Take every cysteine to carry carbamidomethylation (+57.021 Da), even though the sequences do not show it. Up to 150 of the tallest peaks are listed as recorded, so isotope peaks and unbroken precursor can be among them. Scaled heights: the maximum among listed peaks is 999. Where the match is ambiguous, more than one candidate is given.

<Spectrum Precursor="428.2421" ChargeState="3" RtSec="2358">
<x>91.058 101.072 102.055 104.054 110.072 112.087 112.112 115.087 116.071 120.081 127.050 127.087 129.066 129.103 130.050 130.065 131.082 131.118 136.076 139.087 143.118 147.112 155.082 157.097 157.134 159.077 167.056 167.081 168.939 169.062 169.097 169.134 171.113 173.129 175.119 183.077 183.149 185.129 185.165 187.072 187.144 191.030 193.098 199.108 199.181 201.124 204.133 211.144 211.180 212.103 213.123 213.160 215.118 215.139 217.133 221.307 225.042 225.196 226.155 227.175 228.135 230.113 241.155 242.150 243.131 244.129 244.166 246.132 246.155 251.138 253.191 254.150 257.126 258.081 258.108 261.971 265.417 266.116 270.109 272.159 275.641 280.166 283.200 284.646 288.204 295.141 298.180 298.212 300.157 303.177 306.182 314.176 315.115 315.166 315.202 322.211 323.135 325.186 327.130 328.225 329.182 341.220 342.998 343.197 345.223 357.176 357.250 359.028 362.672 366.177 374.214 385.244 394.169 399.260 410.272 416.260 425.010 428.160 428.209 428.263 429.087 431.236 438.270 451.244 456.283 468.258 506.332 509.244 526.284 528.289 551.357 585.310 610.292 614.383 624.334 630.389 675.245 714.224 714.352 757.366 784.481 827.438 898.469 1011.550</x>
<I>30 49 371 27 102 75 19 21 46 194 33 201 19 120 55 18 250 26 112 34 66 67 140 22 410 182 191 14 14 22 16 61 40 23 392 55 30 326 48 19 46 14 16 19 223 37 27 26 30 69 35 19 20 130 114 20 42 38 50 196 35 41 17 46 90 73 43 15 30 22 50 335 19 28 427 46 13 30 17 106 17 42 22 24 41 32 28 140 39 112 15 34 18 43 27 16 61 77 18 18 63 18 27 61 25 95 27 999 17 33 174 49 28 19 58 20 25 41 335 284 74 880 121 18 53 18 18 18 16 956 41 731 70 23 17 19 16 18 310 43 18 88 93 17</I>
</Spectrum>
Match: GTLLALEGPGAQR (prob. 99%)
Formula: C55H95N17O18 | Calculated monoisotopic mass: 1281.7041 Da | Precursor mass error: +0.3 ppm | Explained intensity: 56% | Bond coverage: 11 of 12 | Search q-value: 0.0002 | Protein's organism: Canis lupus | Measured neutral mass: 1281.704 Da | Stretches of unproven order: G1-T2
Identified fragments: 101.07 imm Q | 102.06 imm E | 112.09 imm R-NH3 | 127.09 int(GP-CO) | 129.07 int(GA) | 131.08 a2 | 155.08 int(GP) | 157.13 int(LA-CO) | 159.08 b2 | 169.06 int(EG-H2O) | 175.12 y1 | 185.13 int(LA) | 187.07 int(EG) | 187.14 int(TL-CO) | 199.18 int(LL-CO) | 212.10 int(GPG) | 215.14 int(TL) | 227.18 int(LL) | 243.13 int(LE) | 244.17 a3 | 254.15 b3-H2O | 257.13 int(GAQ) | 272.16 b3 | 284.65 y6-NH3^2+ | 298.21 int(LLA) | 300.16 int(LEG) | 303.18 y2 | 328.23 int(TLL) | 357.25 a4 | 374.21 y3 | 385.24 b4 | 399.26 int(TLLA) | 431.24 y4 | 438.27 b5-H2O | 456.28 b5 | 528.29 y5 | 551.36 b6-H2O | 585.31 y6 | 714.35 y7 | 827.44 y8 | 898.47 y9 | 1011.55 y10

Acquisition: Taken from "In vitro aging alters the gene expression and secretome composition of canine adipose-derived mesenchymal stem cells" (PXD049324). The biological source of the sample is Canis lupus familiaris. Recorded for this sample: strain: adipose-derived mesenchymal stem cells; material: secretome (conditioned culture medium); health: healthy donor; medium: serum-free DMEM low glucose, 48 h; extract: TCA/deoxycholate protein precipitation, trypsin digest. Digest: trypsin. Acquisition instrument: Q Exactive Plus.